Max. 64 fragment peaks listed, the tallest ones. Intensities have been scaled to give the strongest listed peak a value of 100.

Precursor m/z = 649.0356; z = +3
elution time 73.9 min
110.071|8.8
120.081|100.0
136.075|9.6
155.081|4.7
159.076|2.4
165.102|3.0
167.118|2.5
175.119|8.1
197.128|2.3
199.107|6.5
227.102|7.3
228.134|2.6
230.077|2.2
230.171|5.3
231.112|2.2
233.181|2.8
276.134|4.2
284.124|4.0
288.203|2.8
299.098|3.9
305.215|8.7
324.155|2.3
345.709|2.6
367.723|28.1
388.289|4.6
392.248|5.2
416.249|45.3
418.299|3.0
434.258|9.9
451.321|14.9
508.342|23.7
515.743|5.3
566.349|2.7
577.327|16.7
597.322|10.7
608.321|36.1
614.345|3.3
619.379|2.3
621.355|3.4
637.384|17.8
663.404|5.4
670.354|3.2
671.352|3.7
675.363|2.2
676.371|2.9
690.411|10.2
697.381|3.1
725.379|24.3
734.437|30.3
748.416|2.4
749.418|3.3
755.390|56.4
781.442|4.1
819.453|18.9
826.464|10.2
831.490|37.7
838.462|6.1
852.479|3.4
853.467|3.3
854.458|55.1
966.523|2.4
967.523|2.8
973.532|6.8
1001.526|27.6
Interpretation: (tmtpro)-STDFVFIPPEGK(tmtpro) (confidence 99%)
Chemical formula: C79[13C]14H143N15[15N]4O25
Intensity explained: 70%
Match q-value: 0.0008
Protein match: Telomere-associated protein RIF1 (RIF1, Q5UIP0)
Precursor neutral mass: 1944.085 Da
Order not fixed by the main ion series: T2-D3
Ion assignments: y1+ at 451.321 | y2+ at 508.342 | y3+ at 637.384 | y4+ at 734.437 | y4++ at 367.723 | y5+ at 831.490 | y5++ at 416.249 | b1+ at 392.248 | b3+ at 608.321 | b4+ at 755.390 | b5+ at 854.458 | b6+ at 1001.526 | y3-H2O+ at 619.379 | a5+ at 826.464 | a6+ at 973.532 | internal PE-CO at 199.107 | internal PE at 227.102 | internal PEG at 284.124 | internal PPE at 324.155 | imm(F) at 120.081 | tag ion at 305.215

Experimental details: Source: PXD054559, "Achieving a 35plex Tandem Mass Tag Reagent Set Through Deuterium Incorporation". Species: Homo sapiens. Experimental condition: material: cells. Digestion protease: trypsin. Fragmentation: HCD.